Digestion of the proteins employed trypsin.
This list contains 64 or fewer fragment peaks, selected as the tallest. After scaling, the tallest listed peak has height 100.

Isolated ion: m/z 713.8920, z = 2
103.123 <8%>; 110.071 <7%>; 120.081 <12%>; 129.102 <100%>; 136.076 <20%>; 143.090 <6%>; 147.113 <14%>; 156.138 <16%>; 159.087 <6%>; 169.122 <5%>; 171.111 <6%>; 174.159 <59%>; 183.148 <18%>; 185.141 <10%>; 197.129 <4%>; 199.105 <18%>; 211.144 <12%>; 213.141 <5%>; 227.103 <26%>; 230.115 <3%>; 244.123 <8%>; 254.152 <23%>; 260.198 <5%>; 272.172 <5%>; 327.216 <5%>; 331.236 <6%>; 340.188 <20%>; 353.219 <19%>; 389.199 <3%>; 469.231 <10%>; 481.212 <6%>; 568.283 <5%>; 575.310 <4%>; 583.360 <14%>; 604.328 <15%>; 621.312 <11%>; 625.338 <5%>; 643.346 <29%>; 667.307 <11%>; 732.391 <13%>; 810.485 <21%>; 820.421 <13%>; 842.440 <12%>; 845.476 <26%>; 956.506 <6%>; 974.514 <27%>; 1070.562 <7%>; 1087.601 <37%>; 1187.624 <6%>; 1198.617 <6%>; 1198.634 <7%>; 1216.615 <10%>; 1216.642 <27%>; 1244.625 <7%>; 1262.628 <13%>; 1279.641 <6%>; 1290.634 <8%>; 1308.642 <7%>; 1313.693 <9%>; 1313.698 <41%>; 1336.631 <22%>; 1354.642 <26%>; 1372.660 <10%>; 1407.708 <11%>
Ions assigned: {"y1+": 147.11, "y2+": 260.20, "y3+": 331.24, "y6+": 604.33, "y7+": 732.39, "y8+": 845.48, "y9+": 974.51, "y10+": 1087.60, "y11+": 1216.64, "y12+": 1313.69, "b2+": 211.14, "b3+": 340.19, "y1-H2O+": 129.10, "y9-H2O+": 956.51, "y10-NH3+": 1070.56, "y11-H2O+": 1198.63, "a2+": 183.15, "int. PELE": 469.23}
Call: LPELELQSADALK (50%); alternatively IPELELQSADALK (50%)
Measured neutral mass: 1425.769 Da